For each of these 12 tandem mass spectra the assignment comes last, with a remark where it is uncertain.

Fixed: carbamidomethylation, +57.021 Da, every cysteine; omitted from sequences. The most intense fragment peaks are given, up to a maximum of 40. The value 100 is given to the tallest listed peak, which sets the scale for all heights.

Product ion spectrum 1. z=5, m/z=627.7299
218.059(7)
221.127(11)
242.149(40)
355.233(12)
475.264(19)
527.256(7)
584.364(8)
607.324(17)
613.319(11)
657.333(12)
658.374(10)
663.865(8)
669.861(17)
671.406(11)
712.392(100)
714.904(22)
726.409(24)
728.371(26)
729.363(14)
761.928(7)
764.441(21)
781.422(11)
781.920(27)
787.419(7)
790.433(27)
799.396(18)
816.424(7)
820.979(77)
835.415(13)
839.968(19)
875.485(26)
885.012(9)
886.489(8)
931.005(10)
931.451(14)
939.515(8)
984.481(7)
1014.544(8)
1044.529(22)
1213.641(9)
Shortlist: unassigned

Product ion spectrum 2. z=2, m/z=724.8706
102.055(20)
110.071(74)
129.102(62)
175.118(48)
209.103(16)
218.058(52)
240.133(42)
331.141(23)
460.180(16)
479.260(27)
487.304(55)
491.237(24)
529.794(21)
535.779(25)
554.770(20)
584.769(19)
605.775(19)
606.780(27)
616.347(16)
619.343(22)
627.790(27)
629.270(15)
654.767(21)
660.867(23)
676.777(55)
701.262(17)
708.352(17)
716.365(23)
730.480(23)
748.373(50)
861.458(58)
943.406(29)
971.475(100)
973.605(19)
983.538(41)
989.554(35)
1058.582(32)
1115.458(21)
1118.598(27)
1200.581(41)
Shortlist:
* GCLEKIEKGQMR: confident
Modified residues: only the fixed ones; Theoretical neutral mass: 1447.7276 Da; Taxon: Mus musculus
Fragment ions: 102.055 imm(E); 175.118 y1+; 218.058 b2+; 331.141 b3+; 460.180 b4+; 491.237 y4+; 616.347 y10++; 748.373 y6+; 861.458 y7+; 989.554 y8+; 1118.598 y9+

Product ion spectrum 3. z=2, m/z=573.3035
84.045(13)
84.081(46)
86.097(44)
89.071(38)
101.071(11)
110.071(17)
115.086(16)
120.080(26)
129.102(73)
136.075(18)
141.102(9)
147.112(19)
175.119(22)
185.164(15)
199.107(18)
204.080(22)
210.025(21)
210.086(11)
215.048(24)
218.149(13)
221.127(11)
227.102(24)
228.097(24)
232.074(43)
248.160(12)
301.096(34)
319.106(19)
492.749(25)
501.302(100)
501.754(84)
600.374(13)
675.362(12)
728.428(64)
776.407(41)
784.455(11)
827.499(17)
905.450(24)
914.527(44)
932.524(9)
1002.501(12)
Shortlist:
* ACSVGAVPGVTK: confident
Modified residues: only the fixed ones; Theoretical neutral mass: 1144.5910 Da; Taxon: Mus musculus
Fragment ions: 84.081 imm(K-NH3); 129.102 y1-H2O+; 147.112 y1+; 204.080 a2+; 232.074 b2+; 248.160 y2+; 301.096 b3-H2O+; 319.106 b3+; 501.302 y5+; 600.374 y6+; 728.428 y8+; 827.499 y9+; 914.527 y10+

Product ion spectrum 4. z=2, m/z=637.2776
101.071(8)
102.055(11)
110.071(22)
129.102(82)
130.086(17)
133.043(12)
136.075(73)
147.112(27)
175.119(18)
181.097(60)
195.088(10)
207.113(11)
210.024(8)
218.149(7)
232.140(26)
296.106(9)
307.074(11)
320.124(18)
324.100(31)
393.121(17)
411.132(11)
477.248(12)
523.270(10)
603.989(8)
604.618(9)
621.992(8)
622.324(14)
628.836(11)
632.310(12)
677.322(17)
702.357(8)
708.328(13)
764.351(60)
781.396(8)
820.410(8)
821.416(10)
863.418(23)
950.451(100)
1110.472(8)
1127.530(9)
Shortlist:
* YCSVSTQTDGR: confident
Modified residues: only the fixed ones; Theoretical neutral mass: 1272.5405 Da; Taxon: Mus musculus
Fragment ions: 101.071 imm(Q); 133.043 imm(C(cam)); 136.075 imm(Y); 175.119 y1+; 232.140 y2+; 296.106 a2+; 324.100 b2+; 393.121 b3-H2O+; 411.132 b3+; 677.322 y6+; 764.351 y7+; 863.418 y8+; 950.451 y9+; 1110.472 y10+

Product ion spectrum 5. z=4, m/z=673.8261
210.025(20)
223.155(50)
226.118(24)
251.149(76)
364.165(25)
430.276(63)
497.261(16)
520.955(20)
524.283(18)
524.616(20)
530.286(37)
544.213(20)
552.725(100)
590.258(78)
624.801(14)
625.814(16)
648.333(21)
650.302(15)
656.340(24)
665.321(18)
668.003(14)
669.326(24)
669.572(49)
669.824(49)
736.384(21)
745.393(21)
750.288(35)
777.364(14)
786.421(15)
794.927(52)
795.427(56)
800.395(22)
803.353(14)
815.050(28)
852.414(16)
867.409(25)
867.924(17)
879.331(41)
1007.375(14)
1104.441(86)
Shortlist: unassigned

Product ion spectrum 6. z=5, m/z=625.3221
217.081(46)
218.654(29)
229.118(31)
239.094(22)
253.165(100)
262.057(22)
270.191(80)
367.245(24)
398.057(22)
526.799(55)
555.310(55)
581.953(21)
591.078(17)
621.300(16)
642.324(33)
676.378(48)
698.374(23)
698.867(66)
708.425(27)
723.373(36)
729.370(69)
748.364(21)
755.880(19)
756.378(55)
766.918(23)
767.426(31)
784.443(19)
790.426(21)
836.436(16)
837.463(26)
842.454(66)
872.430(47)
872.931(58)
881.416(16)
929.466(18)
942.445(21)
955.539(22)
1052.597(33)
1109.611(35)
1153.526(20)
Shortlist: unidentified

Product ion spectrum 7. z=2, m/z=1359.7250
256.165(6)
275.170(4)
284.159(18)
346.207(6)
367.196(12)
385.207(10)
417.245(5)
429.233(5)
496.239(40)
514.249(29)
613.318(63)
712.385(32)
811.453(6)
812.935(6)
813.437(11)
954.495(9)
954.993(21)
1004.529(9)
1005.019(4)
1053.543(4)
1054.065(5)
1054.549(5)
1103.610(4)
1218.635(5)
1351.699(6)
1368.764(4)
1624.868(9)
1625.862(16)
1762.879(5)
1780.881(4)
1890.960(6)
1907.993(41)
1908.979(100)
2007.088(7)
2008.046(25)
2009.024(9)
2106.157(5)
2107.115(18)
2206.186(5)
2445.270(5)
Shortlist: unknown

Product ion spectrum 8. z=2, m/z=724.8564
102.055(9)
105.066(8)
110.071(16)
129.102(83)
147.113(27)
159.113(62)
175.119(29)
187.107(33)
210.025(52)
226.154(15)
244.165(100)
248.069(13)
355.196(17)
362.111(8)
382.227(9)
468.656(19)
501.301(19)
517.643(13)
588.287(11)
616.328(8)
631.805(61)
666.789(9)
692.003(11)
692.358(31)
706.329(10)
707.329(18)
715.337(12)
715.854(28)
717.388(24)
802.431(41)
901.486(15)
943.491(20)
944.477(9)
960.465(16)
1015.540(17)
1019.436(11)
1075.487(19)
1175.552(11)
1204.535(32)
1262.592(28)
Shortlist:
* SVSCNVSVDKEPK: confident
Modified residues: only the fixed ones; Theoretical neutral mass: 1447.6977 Da; Taxon: Mus musculus
Fragment ions: 102.055 imm(E); 129.102 y1-H2O+; 147.113 y1+; 159.113 a2+; 187.107 b2+; 226.154 y2-H2O+; 244.165 y2+; 248.069 int(SC); 355.196 y3-H2O+; 362.111 int(SCN); 501.301 y4+; 588.287 y10++; 616.328 y5+; 631.805 y11++; 715.854 prec-H2O++; 802.431 y7+; 901.486 y8+; 1015.540 y9+; 1262.592 y11+

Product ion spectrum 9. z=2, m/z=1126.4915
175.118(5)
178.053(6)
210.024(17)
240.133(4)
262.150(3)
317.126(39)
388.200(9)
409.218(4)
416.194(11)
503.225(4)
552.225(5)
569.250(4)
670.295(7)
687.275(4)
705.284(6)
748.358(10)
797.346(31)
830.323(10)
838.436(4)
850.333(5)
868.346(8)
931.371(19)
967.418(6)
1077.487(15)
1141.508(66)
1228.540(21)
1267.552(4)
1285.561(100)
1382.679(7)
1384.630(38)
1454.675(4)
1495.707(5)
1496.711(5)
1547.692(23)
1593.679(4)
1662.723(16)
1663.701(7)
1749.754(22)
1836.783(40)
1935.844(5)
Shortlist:
* MGQVSSDYVGSPITCTCFSR: confident
Modified residues: only the fixed ones; Theoretical neutral mass: 2250.9708 Da; Taxon: Mus musculus
Fragment ions: 175.118 y1+; 262.150 y2+; 317.126 b3+; 388.200 a4+; 409.218 y3+; 416.194 b4+; 503.225 b5+; 552.225 y4-NH3+; 569.250 y4+; 670.295 y5+; 687.275 b7-H2O+; 705.284 b7+; 830.323 y6+; 850.333 b8-H2O+; 868.346 b8+; 931.371 y7+; 967.418 b9+; 1141.508 y9+; 1228.540 y10+; 1267.552 y11-H2O+; 1285.561 y11+; 1384.630 y12+; 1547.692 y13+; 1662.723 y14+; 1663.701 y14+ iso1; 1749.754 y15+; 1836.783 y16+; 1935.844 y17+

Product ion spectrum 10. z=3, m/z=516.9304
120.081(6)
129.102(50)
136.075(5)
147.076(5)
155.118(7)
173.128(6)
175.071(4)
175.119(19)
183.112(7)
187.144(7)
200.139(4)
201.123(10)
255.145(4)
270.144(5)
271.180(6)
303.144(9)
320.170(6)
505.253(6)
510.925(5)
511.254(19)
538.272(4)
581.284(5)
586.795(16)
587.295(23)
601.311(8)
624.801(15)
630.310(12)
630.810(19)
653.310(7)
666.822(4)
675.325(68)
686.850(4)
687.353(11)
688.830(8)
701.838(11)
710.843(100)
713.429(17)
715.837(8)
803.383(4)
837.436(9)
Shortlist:
* KATSCFPRPMTPR: confident
Modified residues: only the fixed ones; Theoretical neutral mass: 1547.7701 Da; Taxon: Mus musculus
Fragment ions: 120.081 imm(F); 175.119 y1+; 183.112 b2-NH3+; 200.139 b2+; 255.145 y2-NH3+; 510.925 prec-H2O+++; 511.254 prec-NH3+++; 581.284 y9++; 601.311 y5+; 624.801 y10++; 630.310 b11-H2O++; 675.325 y11++; 701.838 y12-H2O++; 710.843 y12++; 837.436 y7-NH3+

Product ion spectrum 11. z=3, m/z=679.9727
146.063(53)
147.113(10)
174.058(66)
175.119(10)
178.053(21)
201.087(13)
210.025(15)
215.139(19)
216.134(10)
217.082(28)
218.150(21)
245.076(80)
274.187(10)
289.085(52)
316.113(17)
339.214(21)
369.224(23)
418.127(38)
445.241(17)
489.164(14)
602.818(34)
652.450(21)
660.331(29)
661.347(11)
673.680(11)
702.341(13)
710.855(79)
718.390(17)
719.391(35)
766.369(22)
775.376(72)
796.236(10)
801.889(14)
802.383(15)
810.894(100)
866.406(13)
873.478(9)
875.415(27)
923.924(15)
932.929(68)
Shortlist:
* (+42.01)-MDEAETDATENKRASEAK: confident
Modified residues: acetylation on the N-terminus; Theoretical neutral mass: 2036.8957 Da; Taxon: Mus musculus
Fragment ions: 146.063 a1+; 147.113 y1+; 174.058 b1+; 201.087 int(EA); 217.082 int(TD); 218.150 y2+; 245.076 int(DE); 289.085 b2+; 316.113 int(DEA); 418.127 b3+; 489.164 b4+; 602.818 y11++; 660.331 y12++; 702.341 y13-NH3++; 710.855 y13++; 766.369 y14-H2O++; 775.376 y14++; 801.889 y15-H2O++; 802.383 y15-NH3++; 810.894 y15++; 866.406 y16-H2O++; 875.415 y16++; 923.924 y17-H2O++; 932.929 y17++

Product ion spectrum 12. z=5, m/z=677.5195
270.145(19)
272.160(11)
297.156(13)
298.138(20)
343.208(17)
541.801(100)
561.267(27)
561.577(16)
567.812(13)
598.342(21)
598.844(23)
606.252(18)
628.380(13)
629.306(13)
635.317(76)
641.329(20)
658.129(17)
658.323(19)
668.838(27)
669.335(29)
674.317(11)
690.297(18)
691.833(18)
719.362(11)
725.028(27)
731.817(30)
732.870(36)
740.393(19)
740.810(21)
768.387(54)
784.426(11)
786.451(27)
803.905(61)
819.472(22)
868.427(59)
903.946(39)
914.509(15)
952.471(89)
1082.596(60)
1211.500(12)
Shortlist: unknown

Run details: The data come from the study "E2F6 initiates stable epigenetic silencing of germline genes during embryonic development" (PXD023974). The sample is from Mus musculus. Acquisition was done on Q Exactive Plus.